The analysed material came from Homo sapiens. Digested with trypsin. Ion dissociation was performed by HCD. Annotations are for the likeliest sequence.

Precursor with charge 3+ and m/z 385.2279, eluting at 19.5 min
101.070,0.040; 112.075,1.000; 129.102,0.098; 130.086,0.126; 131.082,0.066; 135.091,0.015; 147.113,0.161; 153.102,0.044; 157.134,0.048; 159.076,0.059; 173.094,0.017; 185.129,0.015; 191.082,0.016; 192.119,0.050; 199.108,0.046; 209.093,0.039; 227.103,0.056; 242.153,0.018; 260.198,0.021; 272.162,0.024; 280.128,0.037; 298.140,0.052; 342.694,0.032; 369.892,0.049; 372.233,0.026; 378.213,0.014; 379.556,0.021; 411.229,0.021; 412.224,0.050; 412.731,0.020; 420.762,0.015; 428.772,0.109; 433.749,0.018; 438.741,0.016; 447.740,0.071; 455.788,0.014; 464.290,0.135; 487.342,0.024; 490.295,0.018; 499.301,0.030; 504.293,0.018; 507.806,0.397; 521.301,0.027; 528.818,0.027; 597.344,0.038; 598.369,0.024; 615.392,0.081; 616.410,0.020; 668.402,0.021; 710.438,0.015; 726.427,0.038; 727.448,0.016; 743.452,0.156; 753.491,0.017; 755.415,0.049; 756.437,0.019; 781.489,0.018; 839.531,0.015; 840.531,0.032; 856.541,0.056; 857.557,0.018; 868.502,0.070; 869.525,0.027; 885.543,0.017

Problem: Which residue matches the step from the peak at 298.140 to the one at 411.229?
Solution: The separation is 113.089, consistent with leucine or isoleucine (L/I) at residue mass 113.084.

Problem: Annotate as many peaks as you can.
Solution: 101.070 Q immonium; 112.075 a1+; 129.102 y1-H2O+; 130.086 y1-NH3+; 131.082 internal-SA-CO; 147.113 y1+; 157.134 internal-AI-CO; 159.076 internal-SA; 185.129 internal-AI; 199.108 a2+; 209.093 b2-H2O+; 227.103 b2+; 242.153 internal-IQ; 260.198 y2+; 272.162 internal-SAI; 280.128 b3-H2O+; 298.140 b3+; 372.233 y6++; 379.556 parent-NH3+++; 411.229 b4+; 412.224 b7++; 428.772 y7++; 438.741 b8-H2O++; 447.740 b8++; 464.290 y8++; 487.342 y4+; 499.301 y9-NH3++; 504.293 b9++; 507.806 y9++; 598.369 y5-NH3+; 615.392 y5+; 726.427 y6-NH3+; 743.452 y6+; 856.541 y7+

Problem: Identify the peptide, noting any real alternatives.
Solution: (ac)-PSAIQQRAIK, probability 0.99

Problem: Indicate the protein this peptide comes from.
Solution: Eukaryotic initiation factor 4A-III (EIF4A3, P38919), residues 61 to 70.

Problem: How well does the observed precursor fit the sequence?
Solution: The calculated value is m/z 385.2278, and the resulting error is +0.3 ppm.